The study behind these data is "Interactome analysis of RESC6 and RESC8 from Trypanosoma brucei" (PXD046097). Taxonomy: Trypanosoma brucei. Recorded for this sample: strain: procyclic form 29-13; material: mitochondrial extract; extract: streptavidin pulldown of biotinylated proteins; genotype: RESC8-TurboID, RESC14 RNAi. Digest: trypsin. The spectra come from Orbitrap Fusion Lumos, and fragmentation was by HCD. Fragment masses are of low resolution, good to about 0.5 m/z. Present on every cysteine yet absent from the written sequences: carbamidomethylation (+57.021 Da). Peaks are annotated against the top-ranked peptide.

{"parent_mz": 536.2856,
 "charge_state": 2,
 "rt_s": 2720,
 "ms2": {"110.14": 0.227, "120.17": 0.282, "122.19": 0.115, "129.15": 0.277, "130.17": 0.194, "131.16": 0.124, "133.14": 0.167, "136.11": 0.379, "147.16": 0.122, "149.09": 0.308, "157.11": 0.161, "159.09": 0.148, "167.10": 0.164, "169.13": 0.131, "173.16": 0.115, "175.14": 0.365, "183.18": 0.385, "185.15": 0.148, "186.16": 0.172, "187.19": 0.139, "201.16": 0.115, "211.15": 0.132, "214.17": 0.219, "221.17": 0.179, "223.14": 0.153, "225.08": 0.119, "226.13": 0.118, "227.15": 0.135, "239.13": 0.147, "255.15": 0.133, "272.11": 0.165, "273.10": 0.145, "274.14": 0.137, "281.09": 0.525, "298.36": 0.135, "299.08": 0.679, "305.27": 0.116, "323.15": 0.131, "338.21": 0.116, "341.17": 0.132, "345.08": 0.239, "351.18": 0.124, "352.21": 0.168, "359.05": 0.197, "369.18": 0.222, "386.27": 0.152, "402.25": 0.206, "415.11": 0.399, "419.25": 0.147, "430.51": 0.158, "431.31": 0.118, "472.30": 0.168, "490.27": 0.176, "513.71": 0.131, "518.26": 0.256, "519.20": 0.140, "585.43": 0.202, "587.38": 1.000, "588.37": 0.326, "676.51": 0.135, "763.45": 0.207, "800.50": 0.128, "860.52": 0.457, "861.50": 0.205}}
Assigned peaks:
587.38 → y5
175.14 → y1
588.37 → y5 13C
120.17 → imm F
369.18 → b4-NH3
402.25 → y3-NH3
490.27 → y4
472.30 → y4-H2O
272.11 → b3
157.11 → y1-H2O
386.27 → b4
419.25 → y3
800.50 → y7
173.16 → b2
Sequences that fit:
1. GDVNVPAPFR | 0.99
Modifications: none | Formula: C48H74N14O14 | Bonds covered: 7 of 9 | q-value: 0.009 | Species: Trypanosoma brucei | Measured neutral mass: 1070.557 Da